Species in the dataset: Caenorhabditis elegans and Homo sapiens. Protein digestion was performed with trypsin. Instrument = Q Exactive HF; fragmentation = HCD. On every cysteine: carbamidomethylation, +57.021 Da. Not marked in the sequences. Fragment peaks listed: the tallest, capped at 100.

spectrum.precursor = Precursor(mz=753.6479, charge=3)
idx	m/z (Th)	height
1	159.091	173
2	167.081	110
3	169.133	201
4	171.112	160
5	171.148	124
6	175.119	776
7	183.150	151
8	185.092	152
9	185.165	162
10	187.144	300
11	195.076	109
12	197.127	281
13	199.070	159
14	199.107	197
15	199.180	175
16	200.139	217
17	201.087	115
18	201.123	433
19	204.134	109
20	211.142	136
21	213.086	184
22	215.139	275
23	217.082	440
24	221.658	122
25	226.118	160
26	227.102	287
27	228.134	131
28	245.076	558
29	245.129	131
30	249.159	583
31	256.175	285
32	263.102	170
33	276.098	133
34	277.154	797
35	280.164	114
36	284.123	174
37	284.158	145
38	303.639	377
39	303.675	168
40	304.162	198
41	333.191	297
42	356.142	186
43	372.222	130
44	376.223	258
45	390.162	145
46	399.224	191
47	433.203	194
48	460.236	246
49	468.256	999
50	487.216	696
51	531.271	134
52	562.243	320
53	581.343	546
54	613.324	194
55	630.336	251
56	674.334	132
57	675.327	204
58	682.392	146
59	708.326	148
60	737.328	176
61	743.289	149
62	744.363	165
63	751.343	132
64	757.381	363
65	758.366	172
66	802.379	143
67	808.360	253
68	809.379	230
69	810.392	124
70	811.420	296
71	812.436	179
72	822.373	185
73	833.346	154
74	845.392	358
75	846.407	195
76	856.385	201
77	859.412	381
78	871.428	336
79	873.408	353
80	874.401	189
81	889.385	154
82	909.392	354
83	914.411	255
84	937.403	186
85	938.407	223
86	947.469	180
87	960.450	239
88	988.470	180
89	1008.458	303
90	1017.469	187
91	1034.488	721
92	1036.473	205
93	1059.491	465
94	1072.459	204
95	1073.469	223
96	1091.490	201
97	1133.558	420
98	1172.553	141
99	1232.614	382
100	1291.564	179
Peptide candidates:
  DESPEGSAADDLYSM(+15.99)LEEER: 0.90
Elemental formula: C91H139N23O42S
Theoretical neutral mass: 2257.9169 Da
Cleavages seen: 9 of 19
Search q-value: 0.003
Precursor neutral mass: 2257.922 Da
Stretches of unproven order: D1-E2, S3-L12
Peak assignments: {"y1": 175.119, "a2": 217.082, "b2": 245.076, "y2": 304.162, "y3": 433.203, "y4": 562.243, "y5": 675.327, "y6-CH4SO": 758.366, "y6": 822.373, "y7": 909.392, "y8-CH4SO": 1008.458, "y8": 1072.459, "y8 isotope": 1073.469}